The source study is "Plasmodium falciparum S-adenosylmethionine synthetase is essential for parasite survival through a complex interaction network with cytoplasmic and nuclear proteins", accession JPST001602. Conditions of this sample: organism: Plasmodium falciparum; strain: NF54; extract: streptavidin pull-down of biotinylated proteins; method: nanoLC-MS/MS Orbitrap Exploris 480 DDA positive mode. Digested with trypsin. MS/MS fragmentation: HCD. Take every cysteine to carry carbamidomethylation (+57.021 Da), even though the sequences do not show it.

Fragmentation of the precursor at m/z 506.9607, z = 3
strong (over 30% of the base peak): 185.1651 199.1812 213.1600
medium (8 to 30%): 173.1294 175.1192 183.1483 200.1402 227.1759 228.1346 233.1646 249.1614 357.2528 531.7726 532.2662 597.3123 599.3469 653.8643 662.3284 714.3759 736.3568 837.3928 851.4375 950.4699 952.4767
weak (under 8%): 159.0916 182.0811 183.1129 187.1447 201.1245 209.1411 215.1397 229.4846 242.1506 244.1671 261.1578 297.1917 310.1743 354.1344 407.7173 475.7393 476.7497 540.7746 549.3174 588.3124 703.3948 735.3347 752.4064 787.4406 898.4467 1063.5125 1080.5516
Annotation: a2+ (185.1651) | IL-CO internal (199.1812) | b2+ (213.1600) | y11++ (597.3123) | y12++ (653.8643) | y9+ (952.4767) | y10-NH3++ (532.2662) | y8+ (851.4375) | IL internal (227.1759) | y7+ (714.3759) | y10-H2O++ (531.7726) | y3+ (357.2528) | y6+ (599.3469) | LQ internal (242.1506) | y10+ (1080.5516) | y9++ (476.7497) | y13++ (703.3948) | y11-H2O++ (588.3124) | y10++ (540.7746) | y10-NH3+ (1063.5125)
Call: LVILQTHDAGNPIK
P(correct): 99%
Mods: none | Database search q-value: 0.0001 | Observed mass: 1517.860 Da | Order not shown by the fragments: A9-N11, P12-K14